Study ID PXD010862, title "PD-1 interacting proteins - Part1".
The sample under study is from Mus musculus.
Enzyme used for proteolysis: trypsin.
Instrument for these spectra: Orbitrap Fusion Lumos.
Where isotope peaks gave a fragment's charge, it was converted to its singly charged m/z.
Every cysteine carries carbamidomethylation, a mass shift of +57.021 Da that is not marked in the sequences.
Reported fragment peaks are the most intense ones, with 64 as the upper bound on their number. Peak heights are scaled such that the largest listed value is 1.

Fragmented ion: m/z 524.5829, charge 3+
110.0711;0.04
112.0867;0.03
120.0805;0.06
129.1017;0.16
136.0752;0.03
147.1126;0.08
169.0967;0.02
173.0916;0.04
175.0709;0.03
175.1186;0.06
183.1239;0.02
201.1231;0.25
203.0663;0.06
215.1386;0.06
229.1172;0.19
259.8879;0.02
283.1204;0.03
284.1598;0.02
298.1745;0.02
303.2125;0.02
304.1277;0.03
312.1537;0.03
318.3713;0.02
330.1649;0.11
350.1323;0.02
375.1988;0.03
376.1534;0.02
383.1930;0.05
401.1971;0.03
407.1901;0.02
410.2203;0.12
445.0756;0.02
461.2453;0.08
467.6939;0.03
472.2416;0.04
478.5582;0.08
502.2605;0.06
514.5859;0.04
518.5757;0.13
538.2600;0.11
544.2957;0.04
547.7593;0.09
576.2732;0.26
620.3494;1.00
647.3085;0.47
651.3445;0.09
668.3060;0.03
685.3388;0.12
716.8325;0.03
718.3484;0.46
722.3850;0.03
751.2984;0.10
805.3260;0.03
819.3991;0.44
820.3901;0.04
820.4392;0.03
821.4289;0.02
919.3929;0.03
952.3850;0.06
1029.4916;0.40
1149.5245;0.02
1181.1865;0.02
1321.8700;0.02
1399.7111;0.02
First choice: SDFKEESEPGYKR (0.99)
Modified residues: none; Molecular formula: C68H102N18O25; Calculated monoisotopic mass: 1570.7264 Da; Explained intensity: 36%; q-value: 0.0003; Source protein: Glutamine--tRNA ligase (Qars1, Q8BML9); Location: 617-629; Precursor neutral mass: 1570.727 Da; Order taken from the database: S1-D2, E5-S7, P9-Y11
Peaks accounted for:
y5 620.35
y7-17 819.40
precursor-18(3+) 518.58
y11(2+) 685.34
y9(2+) 547.76
imm F 120.08
b2 203.07
b8 952.39
y1 175.12
imm R-17 112.09
b8-18(2+) 467.69
imm Y 136.08
y6(2+) 375.20
b7-18 805.33
a2 175.07
b3 350.13
y2 303.21